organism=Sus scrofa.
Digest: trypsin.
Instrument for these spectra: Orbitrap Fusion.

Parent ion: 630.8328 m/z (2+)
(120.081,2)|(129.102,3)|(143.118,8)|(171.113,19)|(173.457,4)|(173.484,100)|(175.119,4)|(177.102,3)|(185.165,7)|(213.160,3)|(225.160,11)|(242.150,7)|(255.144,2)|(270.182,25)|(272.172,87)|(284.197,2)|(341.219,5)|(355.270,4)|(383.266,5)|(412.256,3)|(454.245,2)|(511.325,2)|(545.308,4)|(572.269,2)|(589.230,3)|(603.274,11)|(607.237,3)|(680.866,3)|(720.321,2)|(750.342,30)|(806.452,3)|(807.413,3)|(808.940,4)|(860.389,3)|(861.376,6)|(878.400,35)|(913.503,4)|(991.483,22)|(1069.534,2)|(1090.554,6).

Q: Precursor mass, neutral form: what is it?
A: It is 1259.651 Da, since (m/z − 1.00728) × 2 gives that value.

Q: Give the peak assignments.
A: immonium F 120.081 | a2 143.118 | b2 171.113 | y1 175.119 | internal VI-CO 185.165 | internal VI 213.160 | internal IQ 242.150 | y2-NH3 255.144 | b3 270.182 | y2 272.172 | internal AVI 284.197 | internal VIQ 341.219 | a4 355.270 | b4 383.266 | internal AVIQ 412.256 | b5 511.325 | y5 603.274 | y6 750.342 | y7-H2O 860.389 | y7-NH3 861.376 | y7 878.400 | y8 991.483 | y9 1090.554

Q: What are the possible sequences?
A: VAVIQFSEDPR
Confidence in the match: 0.99
Lower-ranked matches: none in contention